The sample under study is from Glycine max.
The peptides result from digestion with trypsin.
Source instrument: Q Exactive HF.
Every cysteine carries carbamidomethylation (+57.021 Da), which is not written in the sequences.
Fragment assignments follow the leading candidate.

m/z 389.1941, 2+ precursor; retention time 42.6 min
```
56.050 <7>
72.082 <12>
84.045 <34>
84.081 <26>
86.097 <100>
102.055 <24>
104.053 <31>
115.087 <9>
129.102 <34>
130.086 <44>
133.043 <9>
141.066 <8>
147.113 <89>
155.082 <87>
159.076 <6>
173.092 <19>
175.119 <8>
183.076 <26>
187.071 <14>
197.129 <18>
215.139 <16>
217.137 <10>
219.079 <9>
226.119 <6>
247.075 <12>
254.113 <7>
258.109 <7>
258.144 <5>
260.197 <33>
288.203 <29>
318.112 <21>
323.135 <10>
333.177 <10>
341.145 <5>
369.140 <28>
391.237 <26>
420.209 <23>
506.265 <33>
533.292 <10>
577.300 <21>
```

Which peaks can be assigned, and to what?
y1 +K	147.113
y2 +I	260.197
y3 +M	391.237
y4 +D	506.265
y5 +A	577.300
y1-H2O	129.102
y1-NH3	130.086
b2-H2O	183.076
b3-H2O	254.113
b4-H2O	369.140
a1	102.055
a2	173.092
int AD-CO	159.076
int AD	187.071
int DM-CO	219.079
int DM	247.075
int AAD	258.109
int ADM	318.112
imm. E-H2O	84.045
imm. K-NH3	84.081
imm. L/I	86.097
imm. M	104.053

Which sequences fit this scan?
#1 EAADMIK	very strong, 99%